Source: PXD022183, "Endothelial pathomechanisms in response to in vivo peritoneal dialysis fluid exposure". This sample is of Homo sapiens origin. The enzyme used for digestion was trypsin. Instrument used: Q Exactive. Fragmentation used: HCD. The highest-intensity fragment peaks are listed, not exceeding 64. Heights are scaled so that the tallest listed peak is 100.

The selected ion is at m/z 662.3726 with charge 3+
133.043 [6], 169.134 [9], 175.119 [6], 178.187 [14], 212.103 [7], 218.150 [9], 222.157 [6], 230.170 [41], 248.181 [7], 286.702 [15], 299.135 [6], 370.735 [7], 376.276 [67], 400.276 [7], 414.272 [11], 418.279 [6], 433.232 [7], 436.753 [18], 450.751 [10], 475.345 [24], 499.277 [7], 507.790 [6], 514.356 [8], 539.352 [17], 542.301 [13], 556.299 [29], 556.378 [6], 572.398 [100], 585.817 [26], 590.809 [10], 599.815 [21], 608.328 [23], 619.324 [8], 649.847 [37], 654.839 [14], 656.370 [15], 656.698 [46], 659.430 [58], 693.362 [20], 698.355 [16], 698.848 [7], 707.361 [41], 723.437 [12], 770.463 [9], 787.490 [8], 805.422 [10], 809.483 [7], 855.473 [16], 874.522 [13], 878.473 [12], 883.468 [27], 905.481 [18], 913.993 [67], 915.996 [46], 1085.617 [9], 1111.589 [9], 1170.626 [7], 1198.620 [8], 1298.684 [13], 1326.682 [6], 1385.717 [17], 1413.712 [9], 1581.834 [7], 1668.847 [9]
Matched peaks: 572.398 is y3 | 376.276 is y1 | 659.430 is y4 | 656.698 is p-NH3+++ | 707.361 is b11++ | 230.170 is cleaved tag | 556.299 is b8++ | 883.468 is b6-NH3 | 475.345 is y2 | 599.815 is b9++ | 539.352 is b3-NH3 | 1385.717 is a11 | 698.355 is b11-H2O++ | 286.702 is y3++ | 656.370 is p-H2O+++ | 654.839 is b10-H2O++ | 874.522 is y6 | 1298.684 is a10 | 723.437 is b5-NH3 | 805.422 is b13++ | 450.751 is b6++ | 590.809 is b9-H2O++ | 770.463 is y5-NH3 | 1413.712 is b11 | 1085.617 is y8 | 1111.589 is b8 | 787.490 is y5 | 1198.620 is b9 | 1170.626 is a9 | 698.848 is b11-NH3++ | 212.103 is internal PN | 499.277 is b7++ | 370.735 is b5++ | 400.276 is b2 | 556.378 is b3 | 1326.682 is b10 | 299.135 is internal PNS | 133.043 is C(cam) immonium
First choice: (+229.16)-GLRPSC(+57.02)PNSQSPVK(+229.16), secure, 99%
Modified residues: a TMT 6/10/11-plex tag on the N-terminus, carbamidomethylation on C6 and a TMT 6/10/11-plex tag on K14; Share of listed intensity explained: 64%; Bonds covered: 11 of 13; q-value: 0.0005; Protein: von Willebrand factor (VWF, P04275); Residues: 1922-1935; Organism: Homo sapiens; Neutral mass: 1984.096 Da